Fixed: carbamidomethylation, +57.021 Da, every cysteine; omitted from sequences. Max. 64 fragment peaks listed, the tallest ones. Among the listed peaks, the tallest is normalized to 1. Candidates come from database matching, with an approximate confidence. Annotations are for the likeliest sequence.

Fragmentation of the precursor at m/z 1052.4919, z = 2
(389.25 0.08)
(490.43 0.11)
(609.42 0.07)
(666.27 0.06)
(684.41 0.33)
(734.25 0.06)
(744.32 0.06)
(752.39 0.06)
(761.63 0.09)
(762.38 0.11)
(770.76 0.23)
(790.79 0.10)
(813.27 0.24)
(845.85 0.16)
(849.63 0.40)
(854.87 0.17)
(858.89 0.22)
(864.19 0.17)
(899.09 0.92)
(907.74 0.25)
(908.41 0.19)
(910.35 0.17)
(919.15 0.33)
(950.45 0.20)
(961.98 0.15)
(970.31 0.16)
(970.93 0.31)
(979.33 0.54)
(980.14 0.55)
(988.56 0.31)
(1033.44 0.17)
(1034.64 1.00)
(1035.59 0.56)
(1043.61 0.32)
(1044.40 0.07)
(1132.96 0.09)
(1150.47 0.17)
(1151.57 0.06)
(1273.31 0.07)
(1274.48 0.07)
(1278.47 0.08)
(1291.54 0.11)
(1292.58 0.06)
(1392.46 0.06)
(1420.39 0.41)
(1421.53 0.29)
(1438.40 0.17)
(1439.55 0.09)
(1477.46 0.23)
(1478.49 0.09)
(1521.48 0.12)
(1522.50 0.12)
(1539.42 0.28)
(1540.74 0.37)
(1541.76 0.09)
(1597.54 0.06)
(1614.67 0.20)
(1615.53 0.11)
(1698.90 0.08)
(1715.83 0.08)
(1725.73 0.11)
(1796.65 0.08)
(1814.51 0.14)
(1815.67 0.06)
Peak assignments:
389.25 → y3
490.43 → y4
684.41 → y6
813.27 → y7
950.45 → y8
1150.47 → y10
1278.47 → y11
1438.40 → y12
1539.42 → y13
770.76 → y13++
1725.73 → y15
1291.54 → b11
1420.39 → b12
1477.46 → b13
1614.67 → b14
1715.83 → b15
1814.51 → b16
907.74 → b16++
979.33 → b17++
1033.44 → y9-H2O
1521.48 → y13-H2O
1522.50 → y13-NH3
1273.31 → b11-H2O
1597.54 → b14-NH3
1796.65 → b16-H2O
1392.46 → a12
1043.61 → parent-H2O++
1151.57 → y10 isotope
1292.58 → b11 isotope
1421.53 → b12 isotope
1439.55 → y12 isotope
1478.49 → b13 isotope
1615.53 → b14 isotope
1815.67 → b16 isotope
Best hit: SYQSVTCQVTHEGHTVE[Methyl]K
Est. probability: 90%
Mods: methylation on E17
Precursor mass error: +0.1 ppm
Order not shown by the fragments: S1-Q3, S4-V5, V9-T10

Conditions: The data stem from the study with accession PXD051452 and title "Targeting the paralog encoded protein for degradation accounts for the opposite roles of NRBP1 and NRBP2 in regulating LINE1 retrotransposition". The analysed material came from Homo sapiens. Recorded for this sample: strain: MCF-7; material: cells; extract: immunoprecipitate, in-gel trypsin digest. The sample was digested using trypsin. Expect fragment mass errors of up to 0.5 m/z.